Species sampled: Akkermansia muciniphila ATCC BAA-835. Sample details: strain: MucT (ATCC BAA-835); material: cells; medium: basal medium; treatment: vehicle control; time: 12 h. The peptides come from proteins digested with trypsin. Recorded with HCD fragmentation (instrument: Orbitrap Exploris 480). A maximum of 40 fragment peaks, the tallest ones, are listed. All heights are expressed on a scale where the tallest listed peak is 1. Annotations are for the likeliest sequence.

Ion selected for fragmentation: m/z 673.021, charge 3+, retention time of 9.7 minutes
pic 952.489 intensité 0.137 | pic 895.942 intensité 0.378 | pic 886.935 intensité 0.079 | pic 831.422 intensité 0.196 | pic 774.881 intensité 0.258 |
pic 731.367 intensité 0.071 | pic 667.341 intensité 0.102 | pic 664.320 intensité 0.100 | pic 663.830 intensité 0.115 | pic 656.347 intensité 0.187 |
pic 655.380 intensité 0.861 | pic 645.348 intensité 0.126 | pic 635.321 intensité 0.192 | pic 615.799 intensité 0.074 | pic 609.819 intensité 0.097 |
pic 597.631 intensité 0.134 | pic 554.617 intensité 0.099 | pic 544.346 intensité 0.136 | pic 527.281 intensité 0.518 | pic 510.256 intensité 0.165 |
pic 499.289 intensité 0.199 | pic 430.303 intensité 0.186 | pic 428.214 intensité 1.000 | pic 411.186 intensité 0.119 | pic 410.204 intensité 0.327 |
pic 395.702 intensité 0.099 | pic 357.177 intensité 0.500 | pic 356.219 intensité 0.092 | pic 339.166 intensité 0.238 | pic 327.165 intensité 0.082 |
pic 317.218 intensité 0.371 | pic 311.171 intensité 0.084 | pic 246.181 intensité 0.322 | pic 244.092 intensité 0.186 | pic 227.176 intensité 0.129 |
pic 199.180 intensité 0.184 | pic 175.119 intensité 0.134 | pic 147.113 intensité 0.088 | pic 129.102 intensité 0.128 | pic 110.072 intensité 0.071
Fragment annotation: 175.119 y1, 395.702 y8++, 609.819 y12++, 667.341 y13++, 731.367 y14++, 774.881 y15++, 831.422 y16++, 554.617 y16+++, 895.942 y17++, 597.631 y17+++, 952.489 y18++, 227.176 b2, 356.219 b3, 886.935 y17-H2O++, 199.180 a2
Best hit: ILELSQDKKGDGNGSSGRR
Confidence: 99%
Mods: none; Elemental formula: C81H141N29O31; Theoretical neutral mass: 2016.0348 Da; Share of listed intensity explained: 26%; Backbone bonds with an ion: 9 of 18; Residues whose order the peaks leave open: K8-D11, G12-R18